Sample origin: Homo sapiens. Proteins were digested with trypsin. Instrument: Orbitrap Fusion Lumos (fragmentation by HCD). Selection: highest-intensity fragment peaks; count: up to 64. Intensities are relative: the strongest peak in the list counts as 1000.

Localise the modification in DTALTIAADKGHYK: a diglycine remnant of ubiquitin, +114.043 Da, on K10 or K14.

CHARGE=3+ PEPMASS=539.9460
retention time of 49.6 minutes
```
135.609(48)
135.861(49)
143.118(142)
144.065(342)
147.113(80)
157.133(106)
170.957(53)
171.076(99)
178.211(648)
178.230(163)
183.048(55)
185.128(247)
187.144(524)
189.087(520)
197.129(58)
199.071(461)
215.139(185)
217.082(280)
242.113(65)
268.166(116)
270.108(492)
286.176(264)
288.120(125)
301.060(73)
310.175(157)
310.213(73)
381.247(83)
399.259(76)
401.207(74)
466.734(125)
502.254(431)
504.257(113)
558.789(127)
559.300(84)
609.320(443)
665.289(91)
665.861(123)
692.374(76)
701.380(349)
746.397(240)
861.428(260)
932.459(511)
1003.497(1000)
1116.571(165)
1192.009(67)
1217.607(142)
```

The modified site is K10, giving DTALTIAADK(gg)GHYK. K10 accounts for y1 at 147.113, y2 at 310.175 and y4 at 504.257, which K14 cannot do.

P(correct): 99%
Marked peaks: y1 (147.113) | internal-AL-CO (157.133) | internal-AL (185.128) | internal-LT-CO (187.144) | a2 (189.087) | internal-LT-H2O (197.129) | b2-H2O (199.071) | internal-LT (215.139) | b2 (217.082) | internal-TAL-H2O (268.166) | b3-H2O (270.108) | internal-TAL (286.176) | b3 (288.120) | y2 (310.175) | internal-ALTI (399.259) | b4 (401.207) | y7^2 (466.734) | b5 (502.254) | y4 (504.257) | y9^2 (558.789) | y10^2 (609.320) | y11^2 (665.861) | y12-H2O^2 (692.374) | y12^2 (701.380) | y5 (746.397) | y6 (861.428) | y7 (932.459) | y8 (1003.497) | y9 (1116.571)